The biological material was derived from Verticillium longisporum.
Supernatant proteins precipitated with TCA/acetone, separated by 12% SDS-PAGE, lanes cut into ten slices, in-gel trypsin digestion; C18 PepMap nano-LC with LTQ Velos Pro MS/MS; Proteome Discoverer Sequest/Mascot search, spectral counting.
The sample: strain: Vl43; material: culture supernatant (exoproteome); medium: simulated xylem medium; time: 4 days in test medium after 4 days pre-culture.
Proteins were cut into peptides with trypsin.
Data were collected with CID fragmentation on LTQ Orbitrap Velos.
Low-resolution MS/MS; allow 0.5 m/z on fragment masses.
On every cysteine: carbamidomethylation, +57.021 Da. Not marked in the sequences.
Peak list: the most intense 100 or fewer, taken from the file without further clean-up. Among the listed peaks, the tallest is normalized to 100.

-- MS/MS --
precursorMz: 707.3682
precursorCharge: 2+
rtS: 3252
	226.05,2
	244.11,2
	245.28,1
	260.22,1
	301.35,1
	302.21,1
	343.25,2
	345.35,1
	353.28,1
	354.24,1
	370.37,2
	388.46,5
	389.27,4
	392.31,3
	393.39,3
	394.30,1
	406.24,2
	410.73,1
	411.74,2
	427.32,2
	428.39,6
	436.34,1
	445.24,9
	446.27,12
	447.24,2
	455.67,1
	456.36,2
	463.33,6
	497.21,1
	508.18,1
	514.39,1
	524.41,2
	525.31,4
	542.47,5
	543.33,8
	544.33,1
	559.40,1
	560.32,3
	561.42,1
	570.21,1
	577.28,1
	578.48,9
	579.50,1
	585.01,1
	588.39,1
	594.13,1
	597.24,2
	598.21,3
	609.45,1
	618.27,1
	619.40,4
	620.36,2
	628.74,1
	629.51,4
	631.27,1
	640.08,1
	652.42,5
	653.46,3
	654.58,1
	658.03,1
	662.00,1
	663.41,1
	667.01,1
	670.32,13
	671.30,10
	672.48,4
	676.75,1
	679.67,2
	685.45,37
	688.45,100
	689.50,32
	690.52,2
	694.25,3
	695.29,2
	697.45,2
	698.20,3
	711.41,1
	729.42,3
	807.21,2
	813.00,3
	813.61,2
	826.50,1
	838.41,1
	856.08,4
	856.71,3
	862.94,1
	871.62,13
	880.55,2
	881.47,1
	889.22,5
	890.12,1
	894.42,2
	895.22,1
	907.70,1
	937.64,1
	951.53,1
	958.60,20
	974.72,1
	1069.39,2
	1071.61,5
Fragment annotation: 685.45 = y6 | 871.62 = y7 +W | 958.60 = y8 +S | 1071.61 = y9 +L | 629.51 = y10^2 +W | 343.25 = b3 +VGW | 543.33 = b5 +LS | 729.42 = b6 +W | 525.31 = b5-H2O | 428.39 = a4 | 544.33 = b5+i
Assignment: VGWLSWPNEGLR - high
Modified residues: none
Elemental formula: C66H96N18O17
Calculated mass: 1412.7201 Da
Precursor error: +1.2 ppm
Precursor neutral mass: 1412.722 Da
Cleavage: one end was not made by the enzyme
Order not fixed by the main ion series: V1-G2, P7-R12